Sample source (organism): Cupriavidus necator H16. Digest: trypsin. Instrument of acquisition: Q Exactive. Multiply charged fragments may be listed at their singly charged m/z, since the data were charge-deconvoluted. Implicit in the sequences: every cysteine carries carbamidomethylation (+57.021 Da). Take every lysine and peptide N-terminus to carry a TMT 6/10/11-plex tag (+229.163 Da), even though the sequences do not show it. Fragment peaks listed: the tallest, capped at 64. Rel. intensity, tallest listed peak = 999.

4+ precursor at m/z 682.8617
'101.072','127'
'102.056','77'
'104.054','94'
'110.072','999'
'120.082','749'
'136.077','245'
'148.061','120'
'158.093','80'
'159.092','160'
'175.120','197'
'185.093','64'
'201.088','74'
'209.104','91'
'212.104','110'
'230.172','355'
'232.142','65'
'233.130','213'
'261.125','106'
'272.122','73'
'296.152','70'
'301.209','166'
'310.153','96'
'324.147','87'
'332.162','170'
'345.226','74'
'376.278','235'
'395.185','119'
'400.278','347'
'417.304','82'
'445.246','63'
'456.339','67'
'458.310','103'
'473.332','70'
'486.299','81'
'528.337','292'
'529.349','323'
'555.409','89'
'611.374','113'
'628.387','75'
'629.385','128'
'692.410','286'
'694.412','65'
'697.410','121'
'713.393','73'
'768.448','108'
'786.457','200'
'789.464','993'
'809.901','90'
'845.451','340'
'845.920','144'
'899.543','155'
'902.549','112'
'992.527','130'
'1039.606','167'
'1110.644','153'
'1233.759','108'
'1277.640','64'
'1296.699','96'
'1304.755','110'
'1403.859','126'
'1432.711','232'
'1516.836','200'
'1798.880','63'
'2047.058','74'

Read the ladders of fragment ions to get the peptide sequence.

Neutral mass 2727.418 Da (precursor m/z 682.8617, 4+).

Starting from water plus a proton (19.018), the y series reads from the C-terminus:
y1 175.120: +156.102 = R
y2 232.142: +57.022 = G
y3 345.226: +113.084 = L/I
y4 458.310: +113.084 = L/I
y5 529.349: +71.039 = A
y6 692.410: +163.061 = Y
y7 789.464: +97.054 = P
y8 902.549: +113.085 = L/I
y9 1039.606: +137.057 = H
y10 1110.644: +71.038 = A
Gap from the last y ion to MH+: 1617.78 = a gap of unknown composition

Reading the b ions from the N-terminus, with a proton (1.007) as the start:
b1 301.209: +300.202 = A with the terminal +229.16
b2 400.278: +99.069 = V
b3 528.337: +128.059 = Q
b4 629.385: +101.048 = T
b6 845.451: +216.066 = a gap that could be D + T, or E + S
b7 992.527: +147.076 = F
b(n) 1432.711: +440.184 = a gap of unknown composition

Between the cleavages of b 1432.711 and y 1110.644, by the precursor mass: 186.08 = W

Result: AVQT<216.066>F<440.184>WAHLPYALLGR, incomplete where a mass is shown. Mass does not tell L from I, so L stands for either.

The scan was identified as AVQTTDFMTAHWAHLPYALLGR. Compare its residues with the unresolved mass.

The gap of 216.066 is TD, calculated 216.075.
The gap of 440.184 is MTAH, calculated 440.184.
Its calculated mass is 2727.416 Da, and the precursor gives 2727.418.

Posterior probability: 99%
Matched peaks:
ion	m/z
y1+	175.12
y2+	232.14
y3+	345.23
y4+	458.31
y5+	529.35
y6+	692.41
y7+	789.46
y8+	902.55
y9+	1039.61
y10+	1110.64
b1+	301.21
b2+	400.28
b3+	528.34
b4+	629.39
b6+	845.45
b7+	992.53
b11+	1432.71
b12++	809.90
y1-NH3+	158.09
b4-H2O+	611.37
AH internal	209.10
PY-CO internal	233.13
PY internal	261.13
HW-CO internal	296.15
TAH internal	310.15
HW internal	324.15
PYA internal	332.16
AHW internal	395.19
LPYA internal	445.25
imm(Q)	101.07
imm(M)	104.05
imm(H)	110.07
imm(F)	120.08
imm(Y)	136.08
imm(W)	159.09
whole tag	230.17